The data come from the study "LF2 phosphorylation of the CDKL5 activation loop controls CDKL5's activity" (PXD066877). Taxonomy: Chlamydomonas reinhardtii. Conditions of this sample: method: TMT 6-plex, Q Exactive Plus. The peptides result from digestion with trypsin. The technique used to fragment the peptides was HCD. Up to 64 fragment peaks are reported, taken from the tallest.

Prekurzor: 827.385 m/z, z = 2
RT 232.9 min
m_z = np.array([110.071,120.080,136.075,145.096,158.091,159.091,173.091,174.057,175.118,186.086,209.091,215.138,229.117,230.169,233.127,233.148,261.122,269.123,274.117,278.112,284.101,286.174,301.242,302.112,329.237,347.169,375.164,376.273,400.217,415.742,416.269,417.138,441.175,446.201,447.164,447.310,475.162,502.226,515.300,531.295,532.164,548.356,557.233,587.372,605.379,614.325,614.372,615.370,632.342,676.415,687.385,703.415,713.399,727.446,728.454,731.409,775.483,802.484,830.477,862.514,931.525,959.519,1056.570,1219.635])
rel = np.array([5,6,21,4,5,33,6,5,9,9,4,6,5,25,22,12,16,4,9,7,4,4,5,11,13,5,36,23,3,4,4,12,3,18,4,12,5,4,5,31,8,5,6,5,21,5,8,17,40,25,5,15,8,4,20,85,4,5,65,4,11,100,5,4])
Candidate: (+42.01)-MDWDDSSVAGTAK(+229.16)
Confidence: 99%
Alternatives: -
Chemical formula: C67[13C]4H109N16[15N]O26S; Calculated monoisotopic mass: 1652.7555 Da; Intensity explained: 19%; Cleavages seen: 9 of 12; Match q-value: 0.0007; Protein's organism: Chlamydomonas reinhardtii; Observed mass: 1652.755 Da
Fragment ions: 159.091 -> Imm-W, 174.057 -> b1, 230.169 -> cleaved tag, 376.273 -> y1, 447.164 -> a3, 447.310 -> y2, 475.162 -> b3, 548.356 -> y3, 587.372 -> y4-H2O, 605.379 -> y4, 676.415 -> y5, 775.483 -> y6, 862.514 -> y7